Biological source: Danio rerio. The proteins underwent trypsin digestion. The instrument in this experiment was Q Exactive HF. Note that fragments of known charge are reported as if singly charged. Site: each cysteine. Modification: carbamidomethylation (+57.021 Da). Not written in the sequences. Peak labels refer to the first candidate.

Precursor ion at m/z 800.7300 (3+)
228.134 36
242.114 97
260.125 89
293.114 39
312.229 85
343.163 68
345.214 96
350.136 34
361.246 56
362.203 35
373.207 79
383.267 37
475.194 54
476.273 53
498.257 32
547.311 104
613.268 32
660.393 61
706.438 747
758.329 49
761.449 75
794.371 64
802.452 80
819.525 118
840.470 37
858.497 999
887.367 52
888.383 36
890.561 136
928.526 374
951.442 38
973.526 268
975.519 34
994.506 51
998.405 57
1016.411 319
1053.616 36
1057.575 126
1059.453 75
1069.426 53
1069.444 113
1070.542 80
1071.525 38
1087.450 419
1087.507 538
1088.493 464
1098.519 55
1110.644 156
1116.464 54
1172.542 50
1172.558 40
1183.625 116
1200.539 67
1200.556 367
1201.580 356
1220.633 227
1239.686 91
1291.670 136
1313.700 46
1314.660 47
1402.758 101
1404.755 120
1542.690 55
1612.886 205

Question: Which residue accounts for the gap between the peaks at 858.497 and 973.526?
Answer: The gap amounts to 115.029; the matching residue is aspartate (D) at residue mass 115.027.

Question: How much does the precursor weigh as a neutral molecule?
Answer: 2399.168 Da, the result of (m/z minus 1.00728) times 3.

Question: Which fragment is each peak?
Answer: y3 +TLK (361.246), y4 +D (476.273), y5 +A (547.311), y6 +L (660.393), y7 +T (761.449), y8 +P (858.497), y9 +D (973.526), b4 (475.194), b6 +PW (758.329), b7 +E (887.367), b8 +E (1016.411), b9 +A (1087.450), b10 +I (1200.539), b13 +IND (1542.690), y10-NH3 (1070.542), y11-NH3 (1183.625), b8-H2O (998.405), b9-H2O (1069.444), a9 (1059.453), a10 (1172.542), IND internal (343.163), PTLAD internal (498.257), PWEEA internal (613.268)

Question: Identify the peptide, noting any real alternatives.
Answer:
1. SYHSPWEEAIINDPTLADTLK 99%

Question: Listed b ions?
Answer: b4, b6, b7, b8, b9, b10 and b13.